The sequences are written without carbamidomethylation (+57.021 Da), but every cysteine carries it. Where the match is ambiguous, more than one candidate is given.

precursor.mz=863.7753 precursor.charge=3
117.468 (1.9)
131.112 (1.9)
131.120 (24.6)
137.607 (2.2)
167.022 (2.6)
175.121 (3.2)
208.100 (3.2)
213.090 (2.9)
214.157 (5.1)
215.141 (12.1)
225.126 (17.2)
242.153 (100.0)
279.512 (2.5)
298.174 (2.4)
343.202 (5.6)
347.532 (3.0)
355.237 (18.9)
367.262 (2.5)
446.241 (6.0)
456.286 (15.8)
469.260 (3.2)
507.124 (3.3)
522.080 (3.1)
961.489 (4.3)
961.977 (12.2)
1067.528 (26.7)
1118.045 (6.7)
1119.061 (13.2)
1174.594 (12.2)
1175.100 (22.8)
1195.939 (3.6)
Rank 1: LQITPDSNGEQFSSLIQREPSSR
ID confidence: high, 90%
Other candidates: none
Error: +8.1 ppm; Bonds covered: 6 of 22; Source protein: E3 ubiquitin-protein ligase NEDD4-like (NEDD4L, Q96PU5); Protein's organism: Homo sapiens; Order taken from the database: L1-Q2, P5-D6, S7-E19, P20-S22
Fragment assignments:
175.121 y1
213.090 int(PD)
214.157 a2
215.141 int(IT)
225.126 b2-NH3
242.153 b2
343.202 int(QIT)
355.237 b3
446.241 y4
456.286 b4
961.489 y17^2
1067.528 y19^2
1118.045 y20^2
1174.594 y21^2
1175.100 y21^2 13C

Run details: The sample comes from Homo sapiens. Protease for the digest: trypsin. Dissociation method: HCD.